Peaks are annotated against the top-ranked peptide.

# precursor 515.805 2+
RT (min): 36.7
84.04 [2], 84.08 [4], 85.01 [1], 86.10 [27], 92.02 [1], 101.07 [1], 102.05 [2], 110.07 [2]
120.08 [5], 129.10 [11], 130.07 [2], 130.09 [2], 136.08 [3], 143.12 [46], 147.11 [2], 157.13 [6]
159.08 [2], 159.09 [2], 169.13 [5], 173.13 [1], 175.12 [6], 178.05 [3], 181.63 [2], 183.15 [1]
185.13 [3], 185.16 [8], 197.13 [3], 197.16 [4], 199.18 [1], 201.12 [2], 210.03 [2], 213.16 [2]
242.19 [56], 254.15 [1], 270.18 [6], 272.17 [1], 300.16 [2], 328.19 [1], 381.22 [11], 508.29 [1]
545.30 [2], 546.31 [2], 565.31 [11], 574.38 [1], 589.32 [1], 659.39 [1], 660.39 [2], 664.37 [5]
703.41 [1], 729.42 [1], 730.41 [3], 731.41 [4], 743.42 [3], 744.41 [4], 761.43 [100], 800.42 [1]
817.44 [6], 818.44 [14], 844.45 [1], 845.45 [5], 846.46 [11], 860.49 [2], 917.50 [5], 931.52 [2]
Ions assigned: 86.10 = immonium L/I, 136.08 = immonium Y, 143.12 = a1, 169.13 = internal-VP-CO, 175.12 = y1, 197.13 = internal-VP, 242.19 = a2, 254.15 = internal-PVG, 270.18 = b2, 328.19 = y3-NH3, 381.22 = y7(2+), 508.29 = y4, 565.31 = y5, 664.37 = y6, 743.42 = b7, 744.41 = y7-NH3, 761.43 = y7, 860.49 = y8
Proposed peptides: {"[Carbamidomethyl]-LVPVGYGIR": "85%"}
Chemical formula: C48H79N13O12 | Calculated mass: 1029.5971 Da | Matched intensity: 67% | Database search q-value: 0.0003 | From protein: Elongation factor 1-delta (Eef1d, P57776) | Location: 233-241 | Protein's organism: Mus musculus

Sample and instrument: Biological source: Mus musculus. Sample conditions: material: keratinocytes; genotype: Cre-inducible TurboID-MAP3K1 transgenic. The digest was prepared with trypsin. The instrument in this experiment was Orbitrap Eclipse; ions were fragmented by HCD.